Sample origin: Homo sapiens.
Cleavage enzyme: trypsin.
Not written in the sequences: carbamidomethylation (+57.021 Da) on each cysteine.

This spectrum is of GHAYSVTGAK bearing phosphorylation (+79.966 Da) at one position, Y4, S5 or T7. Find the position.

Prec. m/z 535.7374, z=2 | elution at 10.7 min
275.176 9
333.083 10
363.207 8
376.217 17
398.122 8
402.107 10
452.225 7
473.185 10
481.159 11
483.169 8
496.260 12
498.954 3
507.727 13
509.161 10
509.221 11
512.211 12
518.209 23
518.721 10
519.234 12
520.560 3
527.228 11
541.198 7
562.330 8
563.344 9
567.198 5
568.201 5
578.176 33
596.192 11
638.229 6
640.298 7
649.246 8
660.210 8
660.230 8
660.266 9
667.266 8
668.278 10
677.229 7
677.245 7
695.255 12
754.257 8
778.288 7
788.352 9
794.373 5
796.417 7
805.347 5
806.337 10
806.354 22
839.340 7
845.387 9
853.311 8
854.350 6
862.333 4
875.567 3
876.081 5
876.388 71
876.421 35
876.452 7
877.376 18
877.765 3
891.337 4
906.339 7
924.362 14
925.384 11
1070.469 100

It is Y4, and not S5, that fits b4 at 509.161 and y6 at 562.330. When tested against y4 at 376.217, b5 at 596.192 and b6 at 695.255, the placement at Y4 holds and the placement at T7 does not. Assigned site Y4: GHAY[+79.9663]SVTGAK.

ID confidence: very strong
Assignments: 275.18 = y3; 376.22 = y4; 402.11 = AY[+79.9663]S internal; 481.16 = a4; 509.16 = b4; 527.23 = precursor-17^2+; 562.33 = y6; 578.18 = b5-18; 596.19 = b5; 677.25 = b6-18; 695.26 = b6; 778.29 = b7-18; 805.35 = y7; 853.31 = b8; 876.39 = y8; 906.34 = b9-18; 924.36 = b9; 1070.47 = precursor